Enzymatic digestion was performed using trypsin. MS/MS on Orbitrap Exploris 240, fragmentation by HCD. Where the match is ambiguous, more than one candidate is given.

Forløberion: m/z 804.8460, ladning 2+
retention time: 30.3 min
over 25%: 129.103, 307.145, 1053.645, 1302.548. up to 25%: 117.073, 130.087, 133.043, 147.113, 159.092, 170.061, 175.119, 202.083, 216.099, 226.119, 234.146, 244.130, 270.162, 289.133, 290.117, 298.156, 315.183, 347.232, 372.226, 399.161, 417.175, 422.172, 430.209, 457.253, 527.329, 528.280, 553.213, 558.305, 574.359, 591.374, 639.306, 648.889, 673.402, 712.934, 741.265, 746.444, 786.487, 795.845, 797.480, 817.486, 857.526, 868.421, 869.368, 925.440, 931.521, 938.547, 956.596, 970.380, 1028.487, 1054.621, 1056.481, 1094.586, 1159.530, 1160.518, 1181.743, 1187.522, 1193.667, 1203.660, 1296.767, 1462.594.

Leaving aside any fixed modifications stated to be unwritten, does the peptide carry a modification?
Yes, record cyclisation to pyroglutamate on the N-terminus and carbamidomethylation on C13.

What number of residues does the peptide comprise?
14 residues in total.

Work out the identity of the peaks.
mz,ion
129.103,y1-H2O
130.087,y1-NH3
133.043,C(cam) immonium
147.113,y1
289.133,y2-H2O
290.117,y2-NH3
307.145,y2
422.172,y3
528.280,int LREE
553.213,y4
639.306,b5
795.845,parent-H2O^2
868.421,b8
925.440,b9
970.380,y9
1028.487,a10
1056.481,b10
1159.530,a11
1187.522,b11
1302.548,b12

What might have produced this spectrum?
{"[Gln->pyro-Glu]-QLREETGAGMMDC[Carbamidomethyl]K": "99%"}